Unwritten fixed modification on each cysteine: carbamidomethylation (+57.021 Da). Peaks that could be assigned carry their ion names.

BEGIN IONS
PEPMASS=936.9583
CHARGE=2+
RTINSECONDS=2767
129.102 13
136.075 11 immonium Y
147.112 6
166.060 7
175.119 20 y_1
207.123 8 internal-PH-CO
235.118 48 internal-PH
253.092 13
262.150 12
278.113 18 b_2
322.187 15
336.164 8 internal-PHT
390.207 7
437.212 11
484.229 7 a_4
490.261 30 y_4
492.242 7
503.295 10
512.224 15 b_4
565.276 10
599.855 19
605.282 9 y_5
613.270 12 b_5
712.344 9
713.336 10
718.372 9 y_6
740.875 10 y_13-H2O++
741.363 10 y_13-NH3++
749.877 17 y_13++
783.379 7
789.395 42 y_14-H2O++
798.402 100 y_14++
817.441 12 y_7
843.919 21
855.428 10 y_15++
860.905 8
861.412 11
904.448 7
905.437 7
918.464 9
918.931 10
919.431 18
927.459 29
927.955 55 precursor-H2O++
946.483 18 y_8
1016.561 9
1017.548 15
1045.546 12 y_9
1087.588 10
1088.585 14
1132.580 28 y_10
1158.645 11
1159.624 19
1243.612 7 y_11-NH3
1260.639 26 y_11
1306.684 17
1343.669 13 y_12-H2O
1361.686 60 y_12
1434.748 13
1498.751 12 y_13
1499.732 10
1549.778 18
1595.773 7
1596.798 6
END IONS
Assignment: YNPHTQSVEVLDSVER (confidence 99%)
Modifications: none | Chemical formula: C80H125N23O29 | Monoisotopic mass: 1871.9014 Da | Matched intensity: 60% | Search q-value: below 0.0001 | Neutral mass: 1871.902 Da | Residues the ladder does not order: S13-E15

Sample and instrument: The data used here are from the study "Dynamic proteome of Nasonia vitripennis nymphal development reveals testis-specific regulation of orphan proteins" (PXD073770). Sample origin: Nasonia vitripennis. Digestion was done with trypsin. Analysis was carried out on Q Exactive HF.